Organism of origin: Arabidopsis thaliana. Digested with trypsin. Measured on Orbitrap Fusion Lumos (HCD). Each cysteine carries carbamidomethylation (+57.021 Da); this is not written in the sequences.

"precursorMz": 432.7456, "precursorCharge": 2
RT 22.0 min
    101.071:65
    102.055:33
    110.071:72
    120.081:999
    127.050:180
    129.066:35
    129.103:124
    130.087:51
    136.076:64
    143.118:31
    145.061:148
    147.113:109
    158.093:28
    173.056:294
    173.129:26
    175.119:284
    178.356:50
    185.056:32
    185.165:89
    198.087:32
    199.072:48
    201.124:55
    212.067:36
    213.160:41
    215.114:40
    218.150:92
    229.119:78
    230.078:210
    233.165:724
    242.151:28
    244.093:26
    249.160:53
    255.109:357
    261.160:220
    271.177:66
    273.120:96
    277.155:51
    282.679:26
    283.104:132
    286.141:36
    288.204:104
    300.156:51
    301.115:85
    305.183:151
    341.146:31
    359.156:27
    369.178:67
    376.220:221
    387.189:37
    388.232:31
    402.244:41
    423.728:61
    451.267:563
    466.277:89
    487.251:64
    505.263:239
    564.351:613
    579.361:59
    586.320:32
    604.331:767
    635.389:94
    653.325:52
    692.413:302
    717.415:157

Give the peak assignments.
- 147.113: y1 +K
- 218.150: y2 +A
- 305.183: y3 +S
- 376.220: y4 +A
- 505.263: y5 +E
- 604.331: y6 +V
- 717.415: y7 +L
- 261.160: b2 +FL
- 129.103: y1-H2O
- 130.087: y1-NH3
- 201.124: y2-NH3
- 487.251: y5-H2O
- 586.320: y6-H2O
- 233.165: a2
- 185.165: internal-LV-CO
- 213.160: internal-LV
- 229.119: internal-VE
- 300.156: internal-VEA
- 359.156: internal-EASA
- 387.189: internal-VEAS
- 102.055: immonium E
- 120.081: immonium F

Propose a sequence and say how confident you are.
FLVEASAK
How sure: 0.98
Probably co-isolated: GDGAIYLR, charge 2, m/z 432.73; its peaks: b2 173.056, y1 175.119, b3 230.078, y2 288.204, b4 301.115, y3 451.267, y4 564.351, y5 635.389, y6 692.413